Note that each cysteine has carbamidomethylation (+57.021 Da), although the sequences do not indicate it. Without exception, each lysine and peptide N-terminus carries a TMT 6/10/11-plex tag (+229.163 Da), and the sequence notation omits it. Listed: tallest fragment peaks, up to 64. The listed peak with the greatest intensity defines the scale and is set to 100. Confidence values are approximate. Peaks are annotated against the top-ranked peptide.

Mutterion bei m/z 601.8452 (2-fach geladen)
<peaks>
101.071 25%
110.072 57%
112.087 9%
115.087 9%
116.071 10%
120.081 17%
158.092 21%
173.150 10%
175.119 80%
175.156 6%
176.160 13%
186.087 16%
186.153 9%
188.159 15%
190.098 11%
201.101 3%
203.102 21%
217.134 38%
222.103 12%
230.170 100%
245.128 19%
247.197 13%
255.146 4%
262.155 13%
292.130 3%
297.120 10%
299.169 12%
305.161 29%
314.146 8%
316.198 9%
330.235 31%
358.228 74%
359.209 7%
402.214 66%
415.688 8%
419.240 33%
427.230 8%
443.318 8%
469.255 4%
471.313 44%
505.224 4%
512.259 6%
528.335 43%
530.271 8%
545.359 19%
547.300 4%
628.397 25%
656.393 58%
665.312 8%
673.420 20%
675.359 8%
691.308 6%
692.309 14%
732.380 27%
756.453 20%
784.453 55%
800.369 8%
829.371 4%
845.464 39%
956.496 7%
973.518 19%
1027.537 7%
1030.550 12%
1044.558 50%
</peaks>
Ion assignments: {"175.119": "y1 +R", "419.240": "y3 +PF", "547.300": "y4 +Q", "675.359": "y5 +Q", "732.380": "y6 +G", "845.464": "y7 +L", "358.228": "b1 +Q", "471.313": "b2 +L", "528.335": "b3 +G", "656.393": "b4 +Q", "784.453": "b5 +Q", "158.092": "y1-NH3", "305.161": "y2-NH3", "402.214": "y3-NH3", "530.271": "y4-NH3", "330.235": "a1", "443.318": "a2", "628.397": "a4", "756.453": "a5", "186.087": "internal GQ", "217.134": "internal PF-CO", "245.128": "internal PF", "299.169": "internal LGQ", "314.146": "internal GQQ", "427.230": "internal LGQQ", "101.071": "imm Q", "112.087": "imm R-NH3", "120.081": "imm F", "230.170": "tag ion"}
Suggested sequence: QLGQQPFR, 0.99
Elemental formula: C51[13C]4H88N15[15N]O14
Mass error: -1.0 ppm
Matched intensity: 68%
Backbone bonds with an ion: 6 of 7
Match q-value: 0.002
Residues the ladder does not order: P6-F7

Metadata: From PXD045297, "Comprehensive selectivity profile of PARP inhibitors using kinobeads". Source species: Homo sapiens. Experimental condition: material: lysate mix of HEK293, K-562, HepG2 cells and placenta; method: kinobeads pull-down, TMT labelled. Proteolysis: trypsin.